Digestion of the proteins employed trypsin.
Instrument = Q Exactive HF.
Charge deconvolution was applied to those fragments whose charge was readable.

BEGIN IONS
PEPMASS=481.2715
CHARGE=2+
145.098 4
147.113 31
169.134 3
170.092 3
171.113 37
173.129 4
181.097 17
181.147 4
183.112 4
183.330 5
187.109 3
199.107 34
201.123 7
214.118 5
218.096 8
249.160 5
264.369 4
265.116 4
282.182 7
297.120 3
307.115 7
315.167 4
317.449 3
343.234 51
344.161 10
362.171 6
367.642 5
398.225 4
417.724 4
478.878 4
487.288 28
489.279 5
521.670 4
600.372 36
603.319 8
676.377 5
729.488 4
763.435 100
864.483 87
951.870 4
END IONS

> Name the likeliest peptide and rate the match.
PTYLGSPVK
Certainty: 99%
Not ruled out: -

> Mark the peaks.
763.435 y7, 864.483 y8, 343.234 y3, 171.113 a2, 600.372 y6, 199.107 b2, 147.113 y1, 487.288 y5, 181.097 b2-H2O, 344.161 b3-H2O, 362.171 b3, 265.116 int(TY)

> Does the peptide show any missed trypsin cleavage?
There are none.

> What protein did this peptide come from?
MAP7 domain-containing protein 2 (Map7d2, A2AG50), residues 352 to 360.

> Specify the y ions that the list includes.
y1, y3, y5, y6, y7 and y8.